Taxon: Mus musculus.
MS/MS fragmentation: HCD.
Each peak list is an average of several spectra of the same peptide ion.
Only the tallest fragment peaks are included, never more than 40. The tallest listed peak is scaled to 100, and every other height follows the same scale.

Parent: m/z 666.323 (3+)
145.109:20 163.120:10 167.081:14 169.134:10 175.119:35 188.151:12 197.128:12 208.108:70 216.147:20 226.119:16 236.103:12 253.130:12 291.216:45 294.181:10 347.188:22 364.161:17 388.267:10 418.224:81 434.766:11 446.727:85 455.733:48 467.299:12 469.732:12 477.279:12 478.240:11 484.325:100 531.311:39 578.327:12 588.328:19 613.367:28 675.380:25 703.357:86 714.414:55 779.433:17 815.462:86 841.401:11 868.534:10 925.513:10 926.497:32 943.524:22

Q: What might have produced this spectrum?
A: {"(itraq4)-AMALGDSS(ph)PQTTEPVLR": "fairly confident, 85%", "(itraq4)-AMALGDS(ph)SPQTTEPVLR": "doubtful, 15%"}

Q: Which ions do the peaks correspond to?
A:
cleaved tag 145.109
internal-PV-CO 169.134
y1 175.119
a1 188.151
internal-PV 197.128
b1 216.147
internal-PQ 226.119
b2 347.188
b3 418.224
y4-NH3 467.299
y4 484.325
b4 531.311
b5 588.328
y5 613.367
b6 703.357
y6 714.414
y7 815.462
y8-H2O 925.513
y8-NH3 926.497
y8 943.524

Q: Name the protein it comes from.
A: Z-DNA-binding protein 1 (Zbp1, Q9QY24), residues 377 to 393.

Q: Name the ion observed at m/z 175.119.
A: m/z 175.119 is y1: the last residue (R), charge 1+.

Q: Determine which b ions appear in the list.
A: b1, b2, b3, b4, b5 and b6.